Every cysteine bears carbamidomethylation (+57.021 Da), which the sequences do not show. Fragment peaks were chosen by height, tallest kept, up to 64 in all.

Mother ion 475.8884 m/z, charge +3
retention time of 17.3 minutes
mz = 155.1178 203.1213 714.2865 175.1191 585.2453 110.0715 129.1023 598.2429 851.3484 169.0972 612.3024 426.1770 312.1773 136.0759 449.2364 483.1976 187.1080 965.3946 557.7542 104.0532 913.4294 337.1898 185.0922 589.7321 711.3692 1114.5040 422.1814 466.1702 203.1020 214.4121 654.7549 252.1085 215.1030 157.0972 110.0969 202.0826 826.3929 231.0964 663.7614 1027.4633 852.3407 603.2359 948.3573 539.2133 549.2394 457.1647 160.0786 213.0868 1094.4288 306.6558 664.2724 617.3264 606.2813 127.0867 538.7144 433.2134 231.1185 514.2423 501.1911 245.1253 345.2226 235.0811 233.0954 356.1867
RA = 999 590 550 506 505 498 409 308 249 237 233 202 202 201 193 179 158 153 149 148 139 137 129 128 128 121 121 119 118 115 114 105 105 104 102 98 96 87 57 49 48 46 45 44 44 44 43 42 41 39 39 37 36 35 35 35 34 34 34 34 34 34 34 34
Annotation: [(175.1191, "y1"), (312.1773, "y2"), (449.2364, "y3"), (612.3024, "y4"), (306.6558, "y4++"), (711.3692, "y5"), (356.1867, "y5++"), (826.3929, "y6"), (913.4294, "y7"), (1027.4633, "y8"), (514.2423, "y8++"), (1114.5040, "y9"), (606.2813, "y10++"), (215.1030, "b2"), (557.7542, "b10++"), (549.2394, "b10-NH3++"), (187.1080, "a2"), (501.1911, "PSNSD internal"), (110.0715, "immonium H"), (136.0759, "immonium Y")]
Hits:
#1 VDPSNSDVYHHR - very strong, 99%
Calculated monoisotopic mass: 1424.6433 Da
Mass error: +0.1 ppm
Share of listed intensity explained: 31%
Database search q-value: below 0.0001
Protein: Uncharacterized protein (DPMN_127737, A0A9D4H2K2)
Species: Dreissena polymorpha
Measured neutral mass: 1424.643 Da
Residues whose order the peaks leave open: V1-D2
Another precursor seems to contribute: VMTENHEYCSR (3+, m/z 475.87): b2 231.1185, y3 422.1814, y4 585.2453, y5 714.2865, y6 851.3484, y7 965.3946, y8 1094.4288

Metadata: The sample was prepared from Dreissena polymorpha. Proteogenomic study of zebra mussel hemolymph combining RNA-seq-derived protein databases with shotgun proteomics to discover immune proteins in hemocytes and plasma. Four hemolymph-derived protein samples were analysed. Digestion enzyme: trypsin. These spectra were measured on Q Exactive.